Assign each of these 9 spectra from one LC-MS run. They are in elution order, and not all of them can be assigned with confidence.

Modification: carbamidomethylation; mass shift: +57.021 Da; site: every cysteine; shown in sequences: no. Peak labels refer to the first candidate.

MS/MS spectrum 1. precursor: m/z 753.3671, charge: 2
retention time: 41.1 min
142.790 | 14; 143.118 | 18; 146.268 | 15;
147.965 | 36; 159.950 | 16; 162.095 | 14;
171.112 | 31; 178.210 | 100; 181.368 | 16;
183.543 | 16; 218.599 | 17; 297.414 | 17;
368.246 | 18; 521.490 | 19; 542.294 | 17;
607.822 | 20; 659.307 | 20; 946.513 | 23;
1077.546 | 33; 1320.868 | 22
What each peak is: 946.513 y(8), 1077.546 y(9), 171.112 b(2), 659.307 y(11)-H2O++, 143.118 a(2), 542.294 int. GK[+114.0429]EI
Best candidate: AVEEMNGK[+114.0429]EISGK, likely, 70%; or AVEEMNGKEISGK[+114.0429], long shot, 20%

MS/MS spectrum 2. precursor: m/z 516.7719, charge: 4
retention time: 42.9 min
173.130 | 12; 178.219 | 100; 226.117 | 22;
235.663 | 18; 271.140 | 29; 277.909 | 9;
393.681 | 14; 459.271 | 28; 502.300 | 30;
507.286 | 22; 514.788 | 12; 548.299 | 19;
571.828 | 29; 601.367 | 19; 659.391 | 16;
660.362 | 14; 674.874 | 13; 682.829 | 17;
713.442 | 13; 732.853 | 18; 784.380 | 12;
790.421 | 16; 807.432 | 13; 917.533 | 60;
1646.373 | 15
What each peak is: 502.300 y(4), 601.367 y(5), 674.874 y(11)++, 682.829 b(11)++, 393.681 b(7)-NH3++
Best candidate: RKVCGDSDK[+114.0429]GFVVINQK, toss-up, 50%; or RK[+114.0429]VCGDSDKGFVVINQK, toss-up, 40%

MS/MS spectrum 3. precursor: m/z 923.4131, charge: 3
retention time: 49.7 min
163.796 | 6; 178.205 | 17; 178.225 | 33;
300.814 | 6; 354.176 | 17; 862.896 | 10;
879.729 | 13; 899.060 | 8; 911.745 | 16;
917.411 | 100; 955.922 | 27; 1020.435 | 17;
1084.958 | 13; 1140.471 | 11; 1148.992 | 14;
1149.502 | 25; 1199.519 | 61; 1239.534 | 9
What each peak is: 1239.534 y(10), 862.896 y(14)++, 955.922 y(16)++, 1020.435 y(17)++, 1084.958 y(18)++, 1148.992 y(19)++, 1199.519 y(20)++, 1140.471 y(19)-NH3++, 354.176 b(2)-NH3, 917.411 precursor-H2O+++, 1149.502 y(19)++ isotope
Best candidate: QK[+114.0429]TQEEGEERAESEQEAYLRED, very likely, 90%
Modified residues: a diglycine remnant of ubiquitin on K2
Explained intensity: 76%

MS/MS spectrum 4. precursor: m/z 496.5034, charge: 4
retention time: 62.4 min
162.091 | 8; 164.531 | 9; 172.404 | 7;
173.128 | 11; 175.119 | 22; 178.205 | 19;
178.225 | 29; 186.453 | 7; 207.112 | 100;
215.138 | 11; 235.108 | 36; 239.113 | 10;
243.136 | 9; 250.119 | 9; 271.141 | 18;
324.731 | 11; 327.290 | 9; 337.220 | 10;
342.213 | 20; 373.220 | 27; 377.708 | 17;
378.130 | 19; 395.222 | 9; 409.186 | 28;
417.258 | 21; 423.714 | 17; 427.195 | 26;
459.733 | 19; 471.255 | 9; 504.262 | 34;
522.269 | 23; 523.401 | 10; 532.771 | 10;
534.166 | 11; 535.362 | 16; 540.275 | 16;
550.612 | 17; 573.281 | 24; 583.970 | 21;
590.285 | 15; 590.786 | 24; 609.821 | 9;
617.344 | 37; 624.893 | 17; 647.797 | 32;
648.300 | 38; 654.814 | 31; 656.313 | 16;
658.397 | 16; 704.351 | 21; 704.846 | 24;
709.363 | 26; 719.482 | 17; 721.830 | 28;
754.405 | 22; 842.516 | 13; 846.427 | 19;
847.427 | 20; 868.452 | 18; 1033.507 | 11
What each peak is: 175.119 y(1), 373.220 y(3), 504.262 y(4), 617.344 y(5), 754.405 y(6), 377.708 y(6)++, 868.452 y(7), 573.281 y(9)++, 654.814 y(10)++, 704.351 y(11)++, 550.612 y(12)+++, 235.108 b(2), 207.112 a(2)
Best candidate: SFVK[+114.0429]VYNYNHLMPTR, near certain, 99%
Modified residues: a diglycine remnant of ubiquitin on K4
Explained intensity: 34%

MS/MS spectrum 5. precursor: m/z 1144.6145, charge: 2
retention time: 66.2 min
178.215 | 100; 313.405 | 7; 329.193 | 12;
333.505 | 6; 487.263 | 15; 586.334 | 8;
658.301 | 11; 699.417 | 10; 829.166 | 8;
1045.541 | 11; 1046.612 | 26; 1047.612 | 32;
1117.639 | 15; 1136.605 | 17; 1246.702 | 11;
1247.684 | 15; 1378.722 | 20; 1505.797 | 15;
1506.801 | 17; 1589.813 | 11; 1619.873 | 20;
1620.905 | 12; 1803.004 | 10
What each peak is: 329.193 y(3), 487.263 y(5), 586.334 y(6), 699.417 y(7), 1046.612 y(10), 1117.639 y(11), 1246.702 y(12), 1505.797 y(14), 1589.813 b(13), 1047.612 y(10) isotope, 1506.801 y(14) isotope
Best candidate: AEVQK[+114.0429]LQMEAPHIIVGTPGR, very likely, 90%
Modified residues: a diglycine remnant of ubiquitin on K5
Explained intensity: 42%

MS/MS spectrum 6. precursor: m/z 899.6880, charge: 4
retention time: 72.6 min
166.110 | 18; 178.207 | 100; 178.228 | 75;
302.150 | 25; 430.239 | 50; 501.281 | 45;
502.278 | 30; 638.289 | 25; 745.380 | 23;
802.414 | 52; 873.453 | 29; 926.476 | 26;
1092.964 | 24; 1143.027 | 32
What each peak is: 430.239 y(4), 501.281 y(5), 802.414 y(8), 873.453 y(9)
Best candidate: MQTDK[+114.0429]PFDQTTISLQMGTNKGASQAGMLAPGTR, long shot, 35%; or MQTDKPFDQTTISLQMGTNK[+114.0429]GASQAGMLAPGTR, long shot, 20%

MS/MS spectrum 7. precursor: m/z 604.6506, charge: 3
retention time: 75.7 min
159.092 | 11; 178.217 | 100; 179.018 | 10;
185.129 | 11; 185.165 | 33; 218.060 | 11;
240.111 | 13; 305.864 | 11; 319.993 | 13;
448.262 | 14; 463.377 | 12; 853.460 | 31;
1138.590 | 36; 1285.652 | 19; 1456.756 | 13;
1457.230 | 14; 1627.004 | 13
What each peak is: 448.262 y(4), 853.460 y(6), 1138.590 y(9), 1285.652 y(10), 185.165 a(2)
Best candidate: VIGAGEFGEVYK[+114.0429]GMLK, very likely, 90%
Modified residues: a diglycine remnant of ubiquitin on K12
Explained intensity: 36%

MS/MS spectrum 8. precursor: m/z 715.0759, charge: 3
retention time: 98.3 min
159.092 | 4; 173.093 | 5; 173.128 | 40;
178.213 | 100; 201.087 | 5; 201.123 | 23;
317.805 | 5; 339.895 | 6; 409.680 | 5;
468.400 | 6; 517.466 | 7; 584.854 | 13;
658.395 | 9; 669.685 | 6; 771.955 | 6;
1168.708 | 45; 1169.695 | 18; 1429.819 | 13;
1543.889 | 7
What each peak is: 1168.708 y(9), 584.854 y(9)++, 658.395 y(10)++, 1429.819 y(11), 771.955 y(12)++, 201.123 b(2), 173.128 a(2), 173.093 int. AE-CO, 201.087 int. AE
Best candidate: SLAETVLNFPLDK[+114.0429]SLLLR, very likely, 90%
Modified residues: a diglycine remnant of ubiquitin on K13
Explained intensity: 49%

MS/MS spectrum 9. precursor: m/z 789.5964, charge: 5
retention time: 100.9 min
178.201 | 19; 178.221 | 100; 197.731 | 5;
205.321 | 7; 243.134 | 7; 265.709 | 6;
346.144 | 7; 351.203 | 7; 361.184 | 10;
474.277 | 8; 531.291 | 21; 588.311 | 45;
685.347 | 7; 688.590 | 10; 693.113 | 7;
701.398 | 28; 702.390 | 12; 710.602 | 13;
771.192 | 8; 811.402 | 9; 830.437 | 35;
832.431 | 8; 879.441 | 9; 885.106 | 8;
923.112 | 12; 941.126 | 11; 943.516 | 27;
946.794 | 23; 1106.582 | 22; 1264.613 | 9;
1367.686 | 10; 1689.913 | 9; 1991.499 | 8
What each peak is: 361.184 y(3), 531.291 y(5), 588.311 y(6), 701.398 y(7), 351.203 y(7)++, 830.437 y(8), 943.516 y(9), 1106.582 y(10), 811.402 b(7), 1367.686 b(11), 885.106 b(22)+++, 923.112 b(23)+++, 946.794 b(24)+++, 243.134 int. EL
Best candidate: CSSILLHGK[+114.0429]EQPLDEELKDAFQNAYLELGGLGER, likely, 75%; or CSSILLHGKEQPLDEELK[+114.0429]DAFQNAYLELGGLGER, long shot, 15%

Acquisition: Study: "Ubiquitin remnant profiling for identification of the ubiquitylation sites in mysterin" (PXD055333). organism=Homo sapiens. Conditions of this sample: strain: HEK293T; material: cells; genotype: mysterin RING finger mutant (H4014N) overexpression; extract: K-ε-GG ubiquitin remnant peptide enrichment. Digestion of the proteins employed trypsin. The peptide ions were fragmented by HCD; the mass spectrometer was Orbitrap Fusion Lumos.